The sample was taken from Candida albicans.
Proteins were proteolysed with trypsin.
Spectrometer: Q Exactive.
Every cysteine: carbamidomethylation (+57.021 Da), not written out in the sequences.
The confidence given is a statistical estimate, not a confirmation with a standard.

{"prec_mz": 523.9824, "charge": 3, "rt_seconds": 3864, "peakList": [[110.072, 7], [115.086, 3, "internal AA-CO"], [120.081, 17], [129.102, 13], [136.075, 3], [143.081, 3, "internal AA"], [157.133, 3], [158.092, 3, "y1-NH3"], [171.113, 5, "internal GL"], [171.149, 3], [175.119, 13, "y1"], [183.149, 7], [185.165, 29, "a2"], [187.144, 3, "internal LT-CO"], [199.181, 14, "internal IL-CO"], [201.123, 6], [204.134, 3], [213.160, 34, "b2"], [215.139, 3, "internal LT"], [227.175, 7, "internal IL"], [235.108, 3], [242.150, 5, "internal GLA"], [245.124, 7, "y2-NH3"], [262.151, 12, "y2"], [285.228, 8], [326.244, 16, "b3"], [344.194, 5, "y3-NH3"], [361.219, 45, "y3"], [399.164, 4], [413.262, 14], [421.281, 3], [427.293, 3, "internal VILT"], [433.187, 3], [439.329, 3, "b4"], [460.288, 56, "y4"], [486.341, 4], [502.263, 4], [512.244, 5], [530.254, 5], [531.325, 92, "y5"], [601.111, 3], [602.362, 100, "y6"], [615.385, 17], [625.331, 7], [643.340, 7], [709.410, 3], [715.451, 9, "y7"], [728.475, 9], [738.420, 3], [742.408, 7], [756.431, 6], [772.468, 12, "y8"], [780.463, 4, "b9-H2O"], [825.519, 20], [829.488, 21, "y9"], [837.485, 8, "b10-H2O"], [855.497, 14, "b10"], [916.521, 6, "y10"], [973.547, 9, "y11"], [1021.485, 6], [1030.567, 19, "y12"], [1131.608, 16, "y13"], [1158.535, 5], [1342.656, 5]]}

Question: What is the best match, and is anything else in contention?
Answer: LVILTGGSGGLAAVVSR
Match confidence: confident

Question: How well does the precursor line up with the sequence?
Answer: The calculated m/z is 523.9823, so the error is +0.2 ppm.

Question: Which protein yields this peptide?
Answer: D-arabinitol 2-dehydrogenase [ribulose-forming] (ARD, A0A1D8PPB1), residues 21 to 37.